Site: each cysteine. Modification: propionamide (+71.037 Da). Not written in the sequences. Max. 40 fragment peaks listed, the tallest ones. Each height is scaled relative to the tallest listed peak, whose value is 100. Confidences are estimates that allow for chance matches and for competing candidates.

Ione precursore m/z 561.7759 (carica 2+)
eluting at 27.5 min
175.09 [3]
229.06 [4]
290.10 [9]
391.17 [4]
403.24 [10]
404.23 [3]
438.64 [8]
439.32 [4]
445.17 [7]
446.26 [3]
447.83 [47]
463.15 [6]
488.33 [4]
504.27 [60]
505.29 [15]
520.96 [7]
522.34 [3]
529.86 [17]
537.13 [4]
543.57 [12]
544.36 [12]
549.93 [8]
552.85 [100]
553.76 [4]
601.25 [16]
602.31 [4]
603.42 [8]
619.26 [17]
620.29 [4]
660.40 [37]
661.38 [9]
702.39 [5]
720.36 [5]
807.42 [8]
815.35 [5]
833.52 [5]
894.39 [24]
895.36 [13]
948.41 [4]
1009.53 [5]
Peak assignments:
175.09  y1 +R
290.10  y2 +D
403.24  y3 +I
504.27  y4 +T
603.42  y5 +V
660.40  y6 +G
807.42  y7 +M[+15.9949]
894.39  y8 +S
447.83  y8++
1009.53  y9 +D
229.06  b2 +LD
463.15  b4 +SM[+15.9949]
619.26  b6 +GV
720.36  b7 +T
833.52  b8 +I
948.41  b9 +D
438.64  y8-H2O++
445.17  b4-H2O
601.25  b6-H2O
702.39  b7-H2O
815.35  b8-H2O
552.85  p-H2O++
620.29  b6 13C
661.38  y6 13C
895.36  y8 13C
Candidates, best first:
- LDSM[+15.9949]GVTIDR (prob. 99%)
PTMs: oxidation on M4
Formula: C45H79N13O18S
Calculated mass: 1121.5387 Da
Bonds covered: 9 of 9

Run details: Experimental condition: run type: fraction series; organism: Methanosaeta and Candidatus Velamenicoccus archaeovorus (enrichment culture); material: cells; medium: methanogenic medium with limonene as carbon source; extract: 10 000 S pellet (10kS cells); fraction: gel slice 02. The digestion used trypsin. The peptide ions were fragmented by CID; the mass spectrometer was LTQ Orbitrap Velos. The fragment scans are low resolution (about ±0.5 m/z).